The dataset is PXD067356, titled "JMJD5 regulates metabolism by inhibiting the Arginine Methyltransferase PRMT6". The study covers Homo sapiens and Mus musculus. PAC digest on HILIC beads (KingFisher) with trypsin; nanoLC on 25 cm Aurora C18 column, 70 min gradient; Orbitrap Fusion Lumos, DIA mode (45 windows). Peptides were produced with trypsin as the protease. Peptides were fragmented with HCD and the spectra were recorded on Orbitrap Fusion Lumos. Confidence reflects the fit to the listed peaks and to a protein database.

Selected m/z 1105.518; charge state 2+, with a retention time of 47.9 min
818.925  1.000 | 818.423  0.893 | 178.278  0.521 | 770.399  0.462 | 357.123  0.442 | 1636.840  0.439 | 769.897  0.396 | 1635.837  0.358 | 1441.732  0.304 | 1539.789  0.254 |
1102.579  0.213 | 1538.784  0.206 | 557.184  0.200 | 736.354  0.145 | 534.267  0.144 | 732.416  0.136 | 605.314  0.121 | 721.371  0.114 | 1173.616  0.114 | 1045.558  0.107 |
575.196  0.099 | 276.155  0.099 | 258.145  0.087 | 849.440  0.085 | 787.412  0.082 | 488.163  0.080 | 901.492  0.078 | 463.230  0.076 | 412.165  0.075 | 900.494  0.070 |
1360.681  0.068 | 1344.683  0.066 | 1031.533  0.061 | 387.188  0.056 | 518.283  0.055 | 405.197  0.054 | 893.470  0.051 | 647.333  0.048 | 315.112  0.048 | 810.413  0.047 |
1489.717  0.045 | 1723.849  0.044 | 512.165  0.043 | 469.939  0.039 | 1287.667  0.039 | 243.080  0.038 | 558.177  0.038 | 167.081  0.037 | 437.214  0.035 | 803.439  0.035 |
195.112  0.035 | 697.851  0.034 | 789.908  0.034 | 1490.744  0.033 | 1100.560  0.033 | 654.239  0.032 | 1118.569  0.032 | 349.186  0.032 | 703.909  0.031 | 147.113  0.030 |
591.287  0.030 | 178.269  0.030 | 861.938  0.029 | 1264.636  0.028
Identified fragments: 147.113: y1 +K, 276.155: y2 +E, 405.197: y3 +E, 518.283: y4 +I, 605.314: y5 +S, 736.354: y6 +M, 849.440: y7 +I, 1045.558: y9 +PV, 1102.579: y10 +G, 1173.616: y11 +A, 1287.667: y12 +N, 1344.683: y13 +G, 1441.732: y14 +P, 721.371: y14²⁺, 1538.784: y15 +P, 769.897: y15²⁺, 1635.837: y16 +P, 818.423: y16²⁺, 861.938: y17²⁺ +S, 243.080: b2 +[-17.0265]-QM, 357.123: b3 +N, 488.163: b4 +M, 575.196: b5 +S, 258.145: y2-H2O, 387.188: y3-H2O, 557.184: b5-H2O, 654.239: b6-H2O, 195.112: PP internal, 349.186: PPPG internal, 437.214: PPGNA internal, 463.230: PPPGN internal, 534.267: PPPGNA internal, 770.399: y15²⁺ M+1, 818.925: y16²⁺ M+1, 1539.789: y15 M+1, 1636.840: y16 M+1
Matches:
- [-17.0265]-QMNMSPPPGNAGPVIMSIEEK (about even, 50%)
- [-17.0265]-QMNMSPPPGNAGPVIMSLEEK (about even, 50%)
Mass alone cannot separate the I and L versions.
Neutral mass: 2209.021 Da